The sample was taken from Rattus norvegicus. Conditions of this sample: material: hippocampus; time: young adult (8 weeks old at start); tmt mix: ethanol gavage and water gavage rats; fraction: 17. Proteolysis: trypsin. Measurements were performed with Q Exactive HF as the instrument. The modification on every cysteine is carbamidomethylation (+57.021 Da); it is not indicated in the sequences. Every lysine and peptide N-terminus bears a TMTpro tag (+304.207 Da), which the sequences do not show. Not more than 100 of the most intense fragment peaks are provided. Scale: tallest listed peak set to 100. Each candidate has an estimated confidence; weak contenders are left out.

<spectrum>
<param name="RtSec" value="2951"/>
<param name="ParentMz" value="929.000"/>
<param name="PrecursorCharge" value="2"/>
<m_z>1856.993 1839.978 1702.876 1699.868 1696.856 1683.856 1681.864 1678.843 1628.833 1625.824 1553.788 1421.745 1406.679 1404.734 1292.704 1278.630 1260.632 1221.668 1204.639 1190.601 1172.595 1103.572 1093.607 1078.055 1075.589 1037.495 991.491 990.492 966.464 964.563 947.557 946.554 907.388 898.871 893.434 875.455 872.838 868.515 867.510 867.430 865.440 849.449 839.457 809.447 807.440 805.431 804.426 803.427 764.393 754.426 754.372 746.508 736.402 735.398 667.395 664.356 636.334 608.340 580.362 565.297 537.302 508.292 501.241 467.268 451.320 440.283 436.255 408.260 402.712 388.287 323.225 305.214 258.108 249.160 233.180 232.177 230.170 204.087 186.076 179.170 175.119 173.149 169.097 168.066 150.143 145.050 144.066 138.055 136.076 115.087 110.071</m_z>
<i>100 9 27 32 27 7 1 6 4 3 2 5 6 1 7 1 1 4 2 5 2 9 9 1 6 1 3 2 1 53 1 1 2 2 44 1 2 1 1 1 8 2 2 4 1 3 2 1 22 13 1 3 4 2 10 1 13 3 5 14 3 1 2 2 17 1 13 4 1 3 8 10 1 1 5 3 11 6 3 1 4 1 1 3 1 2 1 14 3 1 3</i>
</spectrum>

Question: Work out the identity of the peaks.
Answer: 451.320 y1 +K, 580.362 y2 +E, 667.395 y3 +S, 754.426 y4 +S, 867.510 y5 +L, 964.563 y6 +P, 1093.607 y7 +E, 1221.668 y8 +Q, 1292.704 y9 +A, 1421.745 y10 +E, 436.255 b1 +M, 565.297 b2 +E, 636.334 b3 +A, 764.393 b4 +Q, 893.434 b5 +E, 990.492 b6 +P, 1103.572 b7 +L, 1190.601 b8 +S, 1406.679 b10 +SE, 946.554 y6-18, 1075.589 y7-18, 1204.639 y8-17, 1172.595 b8-18, 408.260 a1, 537.302 a2, 608.340 a3, 736.402 a4, 865.440 a5, 1856.993 parent, 258.108 int QE, 305.214 intact tag, 947.557 y6-18 iso1

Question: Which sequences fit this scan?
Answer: MEAQEPLSSEK
Match probability: 99%
Competing matches: none found

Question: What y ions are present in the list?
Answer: y1, y2, y3, y4, y5, y6, y7, y8, y9 and y10.

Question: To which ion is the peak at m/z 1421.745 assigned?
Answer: It is y10 at m/z 1421.745: the last 10 residues (EAQEPLSSEK), charge 1+.

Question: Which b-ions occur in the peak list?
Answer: b1, b2, b3, b4, b5, b6, b7, b8 and b10.